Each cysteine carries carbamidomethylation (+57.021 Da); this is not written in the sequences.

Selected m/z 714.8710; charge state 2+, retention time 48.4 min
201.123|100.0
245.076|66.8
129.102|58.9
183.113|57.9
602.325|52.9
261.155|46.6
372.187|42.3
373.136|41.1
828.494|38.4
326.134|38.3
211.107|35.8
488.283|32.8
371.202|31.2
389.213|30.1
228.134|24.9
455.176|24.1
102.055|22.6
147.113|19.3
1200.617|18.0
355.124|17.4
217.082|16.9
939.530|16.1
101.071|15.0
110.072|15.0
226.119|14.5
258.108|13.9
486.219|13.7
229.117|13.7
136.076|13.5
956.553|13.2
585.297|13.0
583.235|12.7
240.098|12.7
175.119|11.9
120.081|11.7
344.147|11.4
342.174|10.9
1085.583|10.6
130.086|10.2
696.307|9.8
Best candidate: EVDEQLLNVQNK, probability 50% or EVDEQILNVQNK, probability 50%
Measured neutral mass: 1427.727 Da
Identified fragments for the leading candidate: 201.12 is a2 | 245.08 is internal-DE | 129.10 is y1-H2O | 602.33 is y5 | 261.16 is y2 | 372.19 is y3-NH3 | 373.14 is internal-DEQ | 828.49 is y7 | 326.13 is b3-H2O | 211.11 is b2-H2O | 488.28 is y4 | 371.20 is y3-H2O | 389.21 is y3 | 228.13 is internal-LN | 455.18 is b4-H2O | 102.06 is a1 | 147.11 is y1 | 1200.62 is y10 | 355.12 is internal-DEQ-H2O | 217.08 is internal-DE-CO | 939.53 is y8-NH3 | 101.07 is immonium Q | 258.11 is internal-EQ | 486.22 is internal-DEQL | 229.12 is b2 | 956.55 is y8 | 585.30 is y5-NH3 | 583.24 is b5-H2O | 240.10 is internal-EQ-H2O | 344.15 is b3 | 342.17 is internal-NVQ | 1085.58 is y9 | 130.09 is y1-NH3

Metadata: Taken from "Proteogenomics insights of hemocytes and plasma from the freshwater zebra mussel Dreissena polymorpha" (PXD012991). Source species: Dreissena polymorpha. Protease: trypsin. Instrument for these spectra: Q Exactive.